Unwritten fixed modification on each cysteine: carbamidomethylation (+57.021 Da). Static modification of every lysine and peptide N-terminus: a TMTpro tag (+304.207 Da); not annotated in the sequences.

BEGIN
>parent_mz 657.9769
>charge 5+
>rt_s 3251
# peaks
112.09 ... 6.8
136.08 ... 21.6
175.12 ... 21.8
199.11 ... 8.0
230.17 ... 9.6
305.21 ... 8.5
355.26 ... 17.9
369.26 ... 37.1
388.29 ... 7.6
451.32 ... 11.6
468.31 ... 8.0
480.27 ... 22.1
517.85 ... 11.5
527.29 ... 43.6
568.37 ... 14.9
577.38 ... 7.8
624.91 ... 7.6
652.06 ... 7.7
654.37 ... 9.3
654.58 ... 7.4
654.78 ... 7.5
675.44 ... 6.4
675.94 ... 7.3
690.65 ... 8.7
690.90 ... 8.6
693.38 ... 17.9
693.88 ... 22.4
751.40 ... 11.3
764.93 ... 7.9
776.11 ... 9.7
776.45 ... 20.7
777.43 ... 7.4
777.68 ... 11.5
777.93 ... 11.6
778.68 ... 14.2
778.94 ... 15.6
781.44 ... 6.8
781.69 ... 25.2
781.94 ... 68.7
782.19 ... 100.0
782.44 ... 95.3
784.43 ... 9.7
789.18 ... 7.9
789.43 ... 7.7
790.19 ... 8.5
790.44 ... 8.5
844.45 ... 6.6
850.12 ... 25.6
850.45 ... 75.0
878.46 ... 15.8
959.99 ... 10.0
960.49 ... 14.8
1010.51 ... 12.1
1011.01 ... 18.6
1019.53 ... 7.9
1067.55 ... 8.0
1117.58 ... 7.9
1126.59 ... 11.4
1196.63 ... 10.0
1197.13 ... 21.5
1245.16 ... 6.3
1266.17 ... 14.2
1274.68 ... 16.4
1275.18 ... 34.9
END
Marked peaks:
mz,ion
175.12,y1 +R
527.29,y5
480.27,y8++ +IYR
693.38,y12++
1274.68,y23++
850.12,y23+++
369.26,b1++ +K
468.31,b3++ +PT
517.85,b4++ +V
568.37,b5++ +T
624.91,b6++ +L
675.44,b7++ +T
776.11,b16+++
878.46,y16-NH3++
959.99,y17-NH3++
1010.51,y18-NH3++
1117.58,y20-NH3++
1266.17,y23-NH3++
654.37,parent-NH3^5
112.09,immonium R-NH3
136.08,immonium Y
305.21,intact tag
654.58,parent-NH3^5 iso1
654.78,parent-NH3^5 iso2
675.94,b7++ iso1
693.88,y12++ iso1
776.45,b16+++ iso1
850.45,y23+++ iso1
960.49,y17-NH3++ iso1
1011.01,y18-NH3++ iso1
1275.18,y23++ iso1
ID: KPTVTLTYGSSRPSIEIYRPPASR picked at isotope +1 (prob. 25%); alternatively KPTVTLTYGSSR[+0.9840]PSIEIYRPPASR (prob. 10%); alternatively something else (prob. 65%)
Deamidation and a 13C precursor both add about 1 Da.
Neutral mass: 3284.848 Da (M+1 peak)

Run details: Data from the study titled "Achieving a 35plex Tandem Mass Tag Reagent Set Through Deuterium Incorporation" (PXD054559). Species: Homo sapiens. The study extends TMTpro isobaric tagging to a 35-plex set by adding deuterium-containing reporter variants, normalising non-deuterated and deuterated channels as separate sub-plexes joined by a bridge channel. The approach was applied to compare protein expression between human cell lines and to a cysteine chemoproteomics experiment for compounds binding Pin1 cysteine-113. Sample details: material: cells. Digestion: trypsin. MS/MS fragmentation: HCD.